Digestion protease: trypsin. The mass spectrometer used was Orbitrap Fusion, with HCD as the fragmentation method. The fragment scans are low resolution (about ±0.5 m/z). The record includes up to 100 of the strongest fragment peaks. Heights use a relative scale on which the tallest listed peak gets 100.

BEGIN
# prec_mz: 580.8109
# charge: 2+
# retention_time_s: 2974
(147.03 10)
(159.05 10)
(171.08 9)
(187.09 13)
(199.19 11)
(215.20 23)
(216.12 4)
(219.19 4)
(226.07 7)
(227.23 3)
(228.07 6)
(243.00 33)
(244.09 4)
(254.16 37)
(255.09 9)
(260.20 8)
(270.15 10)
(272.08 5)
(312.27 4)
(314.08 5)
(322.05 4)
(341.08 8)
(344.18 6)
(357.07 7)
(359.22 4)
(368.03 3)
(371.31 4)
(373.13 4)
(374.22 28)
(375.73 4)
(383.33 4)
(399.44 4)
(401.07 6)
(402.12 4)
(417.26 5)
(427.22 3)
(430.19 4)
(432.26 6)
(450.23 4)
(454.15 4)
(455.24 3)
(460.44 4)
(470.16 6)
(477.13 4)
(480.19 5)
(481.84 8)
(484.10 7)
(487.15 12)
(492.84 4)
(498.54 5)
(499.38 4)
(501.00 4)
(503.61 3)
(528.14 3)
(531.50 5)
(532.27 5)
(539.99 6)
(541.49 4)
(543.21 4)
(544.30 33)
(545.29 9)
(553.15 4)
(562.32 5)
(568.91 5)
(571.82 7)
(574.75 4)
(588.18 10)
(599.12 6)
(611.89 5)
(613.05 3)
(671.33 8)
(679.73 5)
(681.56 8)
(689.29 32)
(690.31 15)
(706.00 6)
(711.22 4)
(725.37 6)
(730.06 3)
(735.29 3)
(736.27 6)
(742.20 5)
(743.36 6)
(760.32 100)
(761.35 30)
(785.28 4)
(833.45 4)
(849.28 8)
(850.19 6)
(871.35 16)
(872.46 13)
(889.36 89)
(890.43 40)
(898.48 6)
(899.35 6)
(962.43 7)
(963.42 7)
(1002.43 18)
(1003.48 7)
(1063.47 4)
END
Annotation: 689.29 is y(5); 760.32 is y(6); 889.36 is y(7); 1002.43 is y(8); 159.05 is b(2); 671.33 is y(5)-H2O; 743.36 is y(6)-NH3; 454.15 is b(5)-H2O; 725.37 is b(7)-NH3; 373.13 is a(4); 254.16 is b(3)-H2O or y(2)-H2O; 871.35 is b(8)-H2O or y(7)-H2O; 690.31 is y(5) isotope; 761.35 is y(6) isotope; 890.43 is y(7) isotope; 1003.48 is y(8) isotope
ID: TGLEARNFPR 0.65
Measured neutral mass: 1159.607 Da